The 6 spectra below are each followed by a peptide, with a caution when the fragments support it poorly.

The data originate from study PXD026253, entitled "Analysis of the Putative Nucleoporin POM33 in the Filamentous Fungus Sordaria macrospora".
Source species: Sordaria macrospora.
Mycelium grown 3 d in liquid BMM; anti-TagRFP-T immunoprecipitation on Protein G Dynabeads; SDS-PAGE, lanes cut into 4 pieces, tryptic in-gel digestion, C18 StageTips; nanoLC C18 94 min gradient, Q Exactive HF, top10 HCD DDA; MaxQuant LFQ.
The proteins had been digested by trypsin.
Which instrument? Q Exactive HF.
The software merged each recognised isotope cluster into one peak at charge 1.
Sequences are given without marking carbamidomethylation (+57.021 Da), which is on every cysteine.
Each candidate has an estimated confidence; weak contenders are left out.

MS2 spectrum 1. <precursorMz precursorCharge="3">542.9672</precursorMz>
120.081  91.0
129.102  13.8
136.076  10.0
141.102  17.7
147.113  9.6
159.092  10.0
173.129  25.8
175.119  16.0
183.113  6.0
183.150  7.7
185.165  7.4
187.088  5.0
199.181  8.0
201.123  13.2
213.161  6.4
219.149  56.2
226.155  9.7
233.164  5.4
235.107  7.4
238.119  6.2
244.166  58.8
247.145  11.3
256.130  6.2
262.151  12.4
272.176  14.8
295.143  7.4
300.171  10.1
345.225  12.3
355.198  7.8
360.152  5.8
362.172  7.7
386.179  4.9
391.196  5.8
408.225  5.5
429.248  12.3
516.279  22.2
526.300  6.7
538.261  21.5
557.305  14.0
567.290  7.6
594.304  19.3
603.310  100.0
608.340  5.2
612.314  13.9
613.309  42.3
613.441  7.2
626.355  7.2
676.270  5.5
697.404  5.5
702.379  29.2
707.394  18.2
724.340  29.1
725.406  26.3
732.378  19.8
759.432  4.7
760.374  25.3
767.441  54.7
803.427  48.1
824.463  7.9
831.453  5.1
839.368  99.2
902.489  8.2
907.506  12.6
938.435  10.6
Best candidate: RGGDINFVPLPDGLR with an M+1 precursor
P(correct): 99%
Annotation:
175.12: y1
345.23: y3
557.31: y5
767.44: y7
386.18: b4
613.31: b6
760.37: b7
732.38: a7
120.08: imm. F

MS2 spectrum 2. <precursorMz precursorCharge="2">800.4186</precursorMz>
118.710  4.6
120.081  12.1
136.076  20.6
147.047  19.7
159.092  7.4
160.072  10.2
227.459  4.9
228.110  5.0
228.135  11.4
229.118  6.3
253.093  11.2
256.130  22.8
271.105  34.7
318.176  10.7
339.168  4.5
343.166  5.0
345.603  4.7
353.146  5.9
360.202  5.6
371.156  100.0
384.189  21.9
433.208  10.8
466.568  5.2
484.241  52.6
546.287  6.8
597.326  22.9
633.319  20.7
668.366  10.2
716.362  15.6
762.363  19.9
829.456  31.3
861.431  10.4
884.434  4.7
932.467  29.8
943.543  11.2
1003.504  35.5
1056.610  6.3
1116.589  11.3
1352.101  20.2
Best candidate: (+27.99)-NLDLLAAVESLDNGK
P(correct): 90%
Annotation:
318.18: y3
433.21: y4
546.29: y5
633.32: y6
762.36: y7
861.43: y8
932.47: y9
1003.50: y10
1116.59: y11
256.13: b2
371.16: b3
484.24: b4
597.33: b5
668.37: b6
353.15: b3-H2O
228.14: a2
343.17: a3
229.12: int. LD

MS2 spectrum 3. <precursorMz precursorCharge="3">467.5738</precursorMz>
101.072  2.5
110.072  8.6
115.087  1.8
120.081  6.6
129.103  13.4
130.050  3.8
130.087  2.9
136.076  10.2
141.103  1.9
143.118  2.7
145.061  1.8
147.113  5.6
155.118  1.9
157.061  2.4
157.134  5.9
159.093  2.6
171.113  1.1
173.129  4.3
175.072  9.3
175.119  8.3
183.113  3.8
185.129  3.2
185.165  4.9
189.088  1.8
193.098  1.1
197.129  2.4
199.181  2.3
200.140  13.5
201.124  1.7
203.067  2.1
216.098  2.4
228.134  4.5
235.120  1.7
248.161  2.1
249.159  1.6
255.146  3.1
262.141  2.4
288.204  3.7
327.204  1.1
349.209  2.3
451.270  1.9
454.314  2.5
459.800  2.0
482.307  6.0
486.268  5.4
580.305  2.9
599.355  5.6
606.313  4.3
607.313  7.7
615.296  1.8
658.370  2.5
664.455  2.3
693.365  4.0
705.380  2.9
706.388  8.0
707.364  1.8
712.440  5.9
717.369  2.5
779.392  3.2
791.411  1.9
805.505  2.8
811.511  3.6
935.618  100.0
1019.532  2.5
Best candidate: DSN(+0.98)GSQVILHTTK
P(correct): 80%
Not ruled out: none of these, 20%
Annotation:
147.11: y1
248.16: y2
349.21: y3
486.27: y4
599.36: y5
712.44: y6
811.51: y7
203.07: b2
129.10: y1-H2O
130.09: y1-NH3
175.07: a2
101.07: imm. Q
110.07: imm. H

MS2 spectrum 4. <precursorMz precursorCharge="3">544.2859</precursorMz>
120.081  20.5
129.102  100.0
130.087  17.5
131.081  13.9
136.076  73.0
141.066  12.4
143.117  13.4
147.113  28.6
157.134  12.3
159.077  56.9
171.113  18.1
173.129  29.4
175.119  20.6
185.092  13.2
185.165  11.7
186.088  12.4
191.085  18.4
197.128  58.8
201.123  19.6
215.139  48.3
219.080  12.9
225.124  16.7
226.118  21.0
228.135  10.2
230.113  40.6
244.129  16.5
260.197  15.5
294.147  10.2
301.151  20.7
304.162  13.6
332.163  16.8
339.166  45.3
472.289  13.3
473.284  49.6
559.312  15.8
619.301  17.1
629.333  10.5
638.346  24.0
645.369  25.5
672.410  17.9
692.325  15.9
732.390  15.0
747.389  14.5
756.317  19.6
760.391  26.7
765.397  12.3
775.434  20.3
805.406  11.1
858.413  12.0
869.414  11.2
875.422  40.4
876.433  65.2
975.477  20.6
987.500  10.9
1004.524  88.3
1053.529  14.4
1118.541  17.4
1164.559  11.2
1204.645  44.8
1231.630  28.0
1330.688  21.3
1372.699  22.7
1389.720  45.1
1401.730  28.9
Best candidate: TGAAVLDKN(+0.98)DTAGALGR
P(correct): 99%
Annotation:
175.12: y1
473.28: y5
645.37: y7
760.39: y8
875.42: y9
1118.54: y11
1231.63: y12
1330.69: y13
1401.73: y14
765.40: y16++
159.08: b2
230.11: b3
301.15: b4
141.07: b2-H2O
131.08: a2

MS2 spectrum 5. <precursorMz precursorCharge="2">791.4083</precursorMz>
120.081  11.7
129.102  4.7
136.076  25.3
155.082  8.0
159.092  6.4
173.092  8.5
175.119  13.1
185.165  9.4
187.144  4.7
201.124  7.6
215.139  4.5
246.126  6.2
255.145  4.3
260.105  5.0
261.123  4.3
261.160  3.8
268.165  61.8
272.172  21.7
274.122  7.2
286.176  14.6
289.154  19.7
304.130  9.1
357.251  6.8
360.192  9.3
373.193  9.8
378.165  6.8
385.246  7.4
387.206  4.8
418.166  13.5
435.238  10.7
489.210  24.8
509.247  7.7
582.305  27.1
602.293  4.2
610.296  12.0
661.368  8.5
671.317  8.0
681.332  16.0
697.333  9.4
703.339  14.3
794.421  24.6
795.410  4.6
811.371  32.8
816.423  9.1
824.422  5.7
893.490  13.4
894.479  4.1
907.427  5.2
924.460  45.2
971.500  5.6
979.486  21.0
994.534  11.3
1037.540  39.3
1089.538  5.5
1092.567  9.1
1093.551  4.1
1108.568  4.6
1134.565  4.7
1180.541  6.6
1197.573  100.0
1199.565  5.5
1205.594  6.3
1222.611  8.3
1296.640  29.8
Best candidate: (+27.99)-FLANNTVLATGGYGR
P(correct): 85%
Not ruled out: none of these, 15%
Annotation:
175.12: y1
509.25: y5
610.30: y6
681.33: y7
794.42: y8
893.49: y9
994.53: y10
1108.57: y11
1222.61: y12
289.15: b2
360.19: b3
1205.59: y12-NH3
671.32: b6-H2O
261.16: a2
268.17: int. LAT-H2O
286.18: int. LAT
385.25: int. TVLA
120.08: imm. F
136.08: imm. Y

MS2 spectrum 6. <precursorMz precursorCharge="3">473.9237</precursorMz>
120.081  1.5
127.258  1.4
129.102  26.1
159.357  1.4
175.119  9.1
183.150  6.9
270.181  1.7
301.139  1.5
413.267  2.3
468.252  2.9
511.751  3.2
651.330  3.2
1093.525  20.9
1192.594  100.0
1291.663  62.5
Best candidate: KVVAVVESPQGER, carrying a sodium ion in place of a proton (+21.982 Da) at an undetermined site
P(correct): 40%
Not ruled out: none of these, 60%
Annotation:
175.12: y1
511.75: y9++
1093.53: y10
1192.59: y11
1291.66: y12
468.25: p-NH3+++
270.18: int. VVA